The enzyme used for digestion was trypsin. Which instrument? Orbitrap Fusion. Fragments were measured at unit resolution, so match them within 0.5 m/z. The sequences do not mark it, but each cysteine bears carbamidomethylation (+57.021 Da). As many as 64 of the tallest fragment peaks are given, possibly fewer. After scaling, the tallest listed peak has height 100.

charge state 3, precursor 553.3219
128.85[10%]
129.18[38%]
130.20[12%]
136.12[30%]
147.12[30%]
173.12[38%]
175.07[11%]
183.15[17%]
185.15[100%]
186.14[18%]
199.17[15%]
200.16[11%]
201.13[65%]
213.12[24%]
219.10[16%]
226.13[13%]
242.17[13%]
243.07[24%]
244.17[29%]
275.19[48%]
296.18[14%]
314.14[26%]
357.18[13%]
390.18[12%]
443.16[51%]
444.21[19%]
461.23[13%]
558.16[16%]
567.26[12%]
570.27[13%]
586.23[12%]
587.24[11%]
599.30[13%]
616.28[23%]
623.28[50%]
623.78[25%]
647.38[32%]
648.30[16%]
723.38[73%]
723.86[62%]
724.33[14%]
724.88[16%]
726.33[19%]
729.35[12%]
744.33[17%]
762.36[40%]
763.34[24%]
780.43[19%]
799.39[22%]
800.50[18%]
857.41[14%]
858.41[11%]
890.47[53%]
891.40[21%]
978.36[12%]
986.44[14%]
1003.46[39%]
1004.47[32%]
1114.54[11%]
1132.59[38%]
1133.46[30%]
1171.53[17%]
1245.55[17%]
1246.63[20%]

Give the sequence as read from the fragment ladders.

Neutral mass 1656.944 Da (precursor m/z 553.3219, 3+).

y ladder, starting at 19.018 for water plus a proton, read from the C-terminus:
y1 147.12: +128.10 = K/Q
y2 275.19: +128.07 = K/Q
y3 390.18: +114.99 = D
y4 461.23: +71.05 = A
y5 647.38: +186.15 = W
y6 762.36: +114.98 = D
y7 890.47: +128.11 = K/Q
y8 1003.46: +112.99 = L/I
y9 1132.59: +129.13 = E
y10 1245.55: +112.96 = L/I
Whole peptide (MH+) minus the last y ion: 412.40 = unidentified residues

What the steps support is [412.40 Da]LEL(K/Q)DWAD(K/Q)(K/Q); they leave the rest open. I and L are not distinguished.

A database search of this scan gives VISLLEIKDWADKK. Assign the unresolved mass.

412.40: VISL, 412.269 by calculation
The whole peptide comes to 1656.945 Da, against 1656.944 measured.

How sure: 0.99
Peaks accounted for: {"y1-H2O": 129.18, "y1": 147.12, "a2": 185.15, "b2": 213.12, "y2": 275.19, "y3": 390.18, "y4": 461.23, "y9++": 567.26, "b10++": 599.30, "y10++": 623.28, "y5": 647.38, "y5 13C": 648.30, "y12++": 723.38, "y6-H2O": 744.33, "y6": 762.36, "y6 13C": 763.34, "y13++": 780.43, "y7": 890.47, "y7 13C": 891.40, "y8": 1003.46, "y9-H2O": 1114.54, "y9": 1132.59, "y9 13C": 1133.46, "y10": 1245.55}